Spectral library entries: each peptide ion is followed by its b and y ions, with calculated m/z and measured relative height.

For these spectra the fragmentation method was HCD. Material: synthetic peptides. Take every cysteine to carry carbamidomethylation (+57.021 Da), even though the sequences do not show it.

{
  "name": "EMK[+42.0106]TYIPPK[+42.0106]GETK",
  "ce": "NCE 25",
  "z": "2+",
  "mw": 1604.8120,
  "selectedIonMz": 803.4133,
  "peak_list": [[431.20, 9, "b3"], [434.22, 2, "y4"], [532.24, 2, "b4"], [673.37, 3, "y11++"], [695.31, 5, "b5"], [701.38, 3, "y6"], [798.44, 100, "y7"], [808.39, 9, "b6"], [911.52, 17, "y8"], [1074.58, 13, "y9"], [1175.63, 18, "y10"]]
}

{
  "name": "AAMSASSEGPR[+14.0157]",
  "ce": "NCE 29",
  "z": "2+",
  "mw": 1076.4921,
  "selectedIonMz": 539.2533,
  "peak_list": [[143.08, 15, "b2"], [189.13, 11, "y1"], [274.12, 4, "b3"], [343.21, 17, "y3"], [361.15, 5, "b4"], [468.22, 5, "y9++"], [472.25, 13, "y4"], [559.28, 23, "y5"], [646.32, 66, "y6"], [717.35, 52, "y7"], [804.38, 100, "y8"], [935.43, 23, "y9"]]
}

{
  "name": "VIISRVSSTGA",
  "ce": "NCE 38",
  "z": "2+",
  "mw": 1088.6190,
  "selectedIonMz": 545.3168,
  "peak_list": [[147.08, 13, "y2"], [213.16, 25, "b2"], [248.12, 3, "y3"], [422.19, 2, "y5"], [569.38, 6, "b5"], [677.36, 4, "y7"], [755.48, 3, "b7"], [764.39, 26, "y8"], [842.51, 4, "b8"], [877.47, 100, "y9"], [943.56, 2, "b9"], [990.56, 9, "y10"]]
}

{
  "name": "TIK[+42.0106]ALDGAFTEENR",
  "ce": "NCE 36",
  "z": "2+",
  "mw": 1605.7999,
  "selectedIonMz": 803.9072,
  "peak_list": [[175.12, 14, "y1"], [215.14, 11, "b2"], [289.16, 24, "y2"], [385.24, 35, "b3"], [418.20, 14, "y3"], [456.28, 8, "b4"], [547.25, 7, "y4"], [648.29, 13, "y5"], [795.36, 21, "y6"], [866.40, 10, "y7"], [923.42, 100, "y8"], [1038.45, 57, "y9"], [1151.53, 47, "y10"], [1222.57, 52, "y11"], [1392.68, 18, "y12"]]
}

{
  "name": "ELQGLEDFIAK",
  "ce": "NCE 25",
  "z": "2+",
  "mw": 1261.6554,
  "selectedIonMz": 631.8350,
  "peak_list": [[147.11, 10, "y1"], [218.15, 24, "y2"], [243.13, 17, "b2"], [331.23, 7, "y3"], [371.19, 12, "b3"], [418.23, 2, "y7++"], [428.21, 5, "b4"], [478.30, 10, "y4"], [510.77, 46, "y9++"], [541.30, 4, "b5"], [567.31, 5, "y10++"], [593.33, 23, "y5"], [722.37, 66, "y6"], [835.46, 16, "y7"], [892.48, 100, "y8"], [932.44, 1, "b8"], [1020.54, 22, "y9"]]
}

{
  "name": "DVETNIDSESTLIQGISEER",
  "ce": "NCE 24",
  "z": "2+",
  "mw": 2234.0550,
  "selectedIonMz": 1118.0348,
  "peak_list": [[175.12, 8, "y1"], [215.10, 10, "b2"], [304.16, 15, "y2"], [344.15, 17, "b3"], [433.20, 12, "y3"], [445.19, 10, "b4"], [520.24, 100, "y4"], [559.24, 19, "b5"], [633.32, 11, "y5"], [672.32, 51, "b6"], [690.34, 96, "y6"], [787.35, 11, "b7"], [818.40, 98, "y7"], [874.38, 6, "b8"], [931.48, 77, "y8"], [946.47, 7, "y17++"], [1003.42, 12, "b9"], [1044.57, 32, "y9"], [1090.45, 5, "b10"], [1145.62, 23, "y10"], [1191.50, 7, "b11"], [1232.65, 47, "y11"], [1304.59, 10, "b12"], [1361.69, 21, "y12"], [1417.67, 15, "b13"], [1448.72, 27, "y13"], [1545.73, 10, "b14"], [1563.75, 69, "y14"], [1602.75, 4, "b15"], [1676.83, 14, "y15"], [1715.83, 6, "b16"], [1790.88, 8, "y16"], [1891.92, 4, "y17"]]
}

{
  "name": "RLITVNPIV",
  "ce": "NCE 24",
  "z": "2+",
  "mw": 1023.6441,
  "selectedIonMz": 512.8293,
  "peak_list": [[118.09, 1, "y1"], [328.22, 11, "y3"], [349.22, 20, "b6++"], [383.28, 2, "b3"], [397.75, 46, "b7++"], [442.27, 2, "y4"], [454.29, 11, "b8++"], [484.32, 1, "b4"], [583.39, 7, "b5"], [697.44, 100, "b6"], [907.57, 4, "b8"]]
}

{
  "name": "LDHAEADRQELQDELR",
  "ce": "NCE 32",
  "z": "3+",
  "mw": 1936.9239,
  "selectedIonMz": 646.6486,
  "peak_list": [[175.12, 8, "y1"], [229.12, 3, "b2"], [288.20, 24, "y2"], [366.18, 21, "b3"], [417.25, 12, "y3"], [437.21, 6, "b4"], [454.71, 2, "b8++"], [532.27, 4, "y4"], [566.26, 4, "b5"], [583.27, 6, "b10++"], [593.81, 15, "y9++"], [637.29, 1, "b6"], [639.81, 2, "b11++"], [651.33, 5, "y10++"], [660.33, 5, "y5"], [686.84, 19, "y11++"], [703.84, 2, "b12++"], [751.37, 53, "y12++"], [761.35, 6, "b13++"], [773.42, 6, "y6"], [786.88, 100, "y13++"], [825.87, 4, "b14++"], [855.41, 20, "y14++"], [902.46, 2, "y7"], [912.93, 9, "y15++"], [1030.52, 3, "y8"]]
}

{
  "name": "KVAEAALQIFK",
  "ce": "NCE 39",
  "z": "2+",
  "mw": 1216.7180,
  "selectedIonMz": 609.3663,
  "peak_list": [[147.11, 58, "y1"], [228.17, 27, "b2"], [294.18, 100, "y2"], [299.21, 12, "b3"], [407.27, 42, "y3"], [428.25, 31, "b4"], [499.29, 12, "b5"], [535.32, 35, "y4"], [570.32, 46, "b6"], [648.41, 27, "y5"], [683.41, 46, "b7"], [719.45, 23, "y6"], [790.48, 27, "y7"], [811.47, 38, "b8"], [919.52, 15, "y8"], [924.55, 8, "b9"], [990.56, 73, "y9"], [1089.63, 15, "y10"]]
}